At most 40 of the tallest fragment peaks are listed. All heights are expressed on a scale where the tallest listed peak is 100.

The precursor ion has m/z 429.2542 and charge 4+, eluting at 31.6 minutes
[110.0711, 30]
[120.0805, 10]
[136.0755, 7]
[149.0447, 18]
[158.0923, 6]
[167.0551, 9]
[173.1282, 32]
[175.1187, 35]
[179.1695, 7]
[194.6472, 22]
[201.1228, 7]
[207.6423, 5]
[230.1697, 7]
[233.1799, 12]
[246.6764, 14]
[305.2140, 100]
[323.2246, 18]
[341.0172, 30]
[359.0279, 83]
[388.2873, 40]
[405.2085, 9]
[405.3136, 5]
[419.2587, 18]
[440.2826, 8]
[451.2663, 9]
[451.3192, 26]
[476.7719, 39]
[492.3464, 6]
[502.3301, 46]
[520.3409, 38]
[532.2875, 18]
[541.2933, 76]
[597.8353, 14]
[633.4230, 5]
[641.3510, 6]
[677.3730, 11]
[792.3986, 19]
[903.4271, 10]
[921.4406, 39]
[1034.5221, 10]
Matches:
1. K[+304.2071]SLEDK[+304.2071]TER [98%]
PTMs: a TMTpro tag on K1 and a TMTpro tag on K6
Theoretical neutral mass: 1712.9918 Da
Precursor error: -2.4 ppm
Explained intensity: 48%
Bond coverage: 7 of 8
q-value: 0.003
From protein: Prothrombin (F2, P00734)
Position in protein: 345-353
Organism: Homo sapiens
Peak identities:
[110.0711, 30] ?
[120.0805, 10] ?
[136.0755, 7] ?
[149.0447, 18] ?
[158.0923, 6] y1-NH3
[167.0551, 9] ?
[173.1282, 32] ?
[175.1187, 35] y1
[179.1695, 7] ?
[194.6472, 22] ?
[201.1228, 7] ?
[207.6423, 5] ?
[230.1697, 7] ?
[233.1799, 12] ?
[246.6764, 14] ?
[305.2140, 100] tag ion
[323.2246, 18] ?
[341.0172, 30] ?
[359.0279, 83] ?
[388.2873, 40] ?
[405.2085, 9] y3
[405.3136, 5] a1
[419.2587, 18] y4++
[440.2826, 8] ?
[451.2663, 9] ?
[451.3192, 26] ?
[476.7719, 39] y5++
[492.3464, 6] a2
[502.3301, 46] b2-H2O
[520.3409, 38] b2
[532.2875, 18] y6-H2O++
[541.2933, 76] y6++
[597.8353, 14] y7++
[633.4230, 5] b3
[641.3510, 6] y8++
[677.3730, 11] int(EDK[+304.2071])
[792.3986, 19] ?
[903.4271, 10] ?
[921.4406, 39] ?
[1034.5221, 10] ?

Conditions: organism=Homo sapiens. The peptides result from digestion with trypsin. Note that the data were acquired on Orbitrap Exploris 480 with HCD fragmentation.